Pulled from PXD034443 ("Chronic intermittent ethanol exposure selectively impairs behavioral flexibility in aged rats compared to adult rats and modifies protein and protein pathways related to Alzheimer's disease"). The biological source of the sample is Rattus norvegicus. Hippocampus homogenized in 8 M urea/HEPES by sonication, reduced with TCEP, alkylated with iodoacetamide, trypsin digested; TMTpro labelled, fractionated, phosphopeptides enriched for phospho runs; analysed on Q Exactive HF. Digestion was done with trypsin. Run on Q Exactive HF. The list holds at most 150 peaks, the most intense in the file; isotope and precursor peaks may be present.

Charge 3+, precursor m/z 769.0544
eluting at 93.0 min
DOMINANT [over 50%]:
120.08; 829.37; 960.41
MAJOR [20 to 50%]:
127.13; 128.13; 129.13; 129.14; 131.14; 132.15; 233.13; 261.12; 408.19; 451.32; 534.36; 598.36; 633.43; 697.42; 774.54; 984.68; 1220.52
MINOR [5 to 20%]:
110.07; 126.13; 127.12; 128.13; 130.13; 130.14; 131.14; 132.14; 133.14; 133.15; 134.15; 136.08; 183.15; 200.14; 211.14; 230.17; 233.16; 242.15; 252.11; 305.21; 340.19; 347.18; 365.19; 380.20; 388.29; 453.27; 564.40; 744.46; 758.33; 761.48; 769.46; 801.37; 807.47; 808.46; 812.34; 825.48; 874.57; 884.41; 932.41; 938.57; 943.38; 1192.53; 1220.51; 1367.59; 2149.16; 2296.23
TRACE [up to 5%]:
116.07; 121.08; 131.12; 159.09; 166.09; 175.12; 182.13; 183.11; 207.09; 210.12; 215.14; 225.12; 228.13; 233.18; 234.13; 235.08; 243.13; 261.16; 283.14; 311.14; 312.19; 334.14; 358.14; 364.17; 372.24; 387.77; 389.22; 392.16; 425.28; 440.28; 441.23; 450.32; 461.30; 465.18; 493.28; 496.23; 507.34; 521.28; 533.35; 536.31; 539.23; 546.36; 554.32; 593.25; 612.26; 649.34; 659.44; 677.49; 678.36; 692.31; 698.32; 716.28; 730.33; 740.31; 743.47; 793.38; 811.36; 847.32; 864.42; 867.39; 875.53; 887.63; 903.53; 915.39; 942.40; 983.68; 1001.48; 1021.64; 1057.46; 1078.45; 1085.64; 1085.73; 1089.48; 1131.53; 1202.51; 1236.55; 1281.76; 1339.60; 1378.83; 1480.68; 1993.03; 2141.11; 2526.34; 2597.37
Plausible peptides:
1) HNIMDFAMPYFIQVM[+15.9949]K[+304.2071] 99%
PTMs: oxidation on M15 and a TMTpro tag on K16
Calculated mass: 2304.1430 Da
Precursor error: -0.7 ppm
Share of listed intensity explained: 78%
Precursor neutral mass: 2304.141 Da
Order taken from the database: H1-N2, D5-F6
Peak identities:
451.32 y1
598.36 y2
697.42 y3
825.48 y4
938.57 y5
1085.64 y6
252.11 b2
365.19 b3
496.23 b4
758.33 b6
829.37 b7
960.41 b8
1057.46 b9
1220.52 b10
1367.59 b11
1480.68 b12
534.36 y2-CH4SO
633.43 y3-CH4SO
761.48 y4-CH4SO
807.47 y4-H2O
808.46 y4-NH3
874.57 y5-CH4SO
1021.64 y6-CH4SO
1281.76 y8-CH4SO
235.08 b2-NH3
347.18 b3-H2O
593.25 b5-H2O
740.31 b6-H2O
811.36 b7-H2O
812.34 b7-NH3
942.40 b8-H2O
943.38 b8-NH3
1202.51 b10-H2O
730.33 a6
801.37 a7
932.41 a8
1192.53 a10
1339.60 a11
200.14 internal NI-CO
228.13 internal NI
233.13 internal PY-CO
233.16 internal FI-CO
242.15 internal IQ
261.12 internal PY
261.16 internal FI
283.14 internal YF-CO
311.14 internal YF
334.14 internal DFA
389.22 internal FIQ
392.16 internal MPY
408.19 internal PYF
465.18 internal MDFA
521.28 internal PYFI
539.23 internal MPYF
649.34 internal PYFIQ
110.07 imm H
120.08 imm F
136.08 imm Y
305.21 tag ion
126.13 reporter ion
127.12 reporter ion
127.13 reporter ion
128.13 reporter ion
128.13 reporter ion
129.13 reporter ion
129.14 reporter ion
130.13 reporter ion
130.14 reporter ion
131.14 reporter ion
131.14 reporter ion
132.14 reporter ion
132.15 reporter ion
133.14 reporter ion
133.15 reporter ion
134.15 reporter ion
121.08 imm F M+1
234.13 internal PY-CO M+1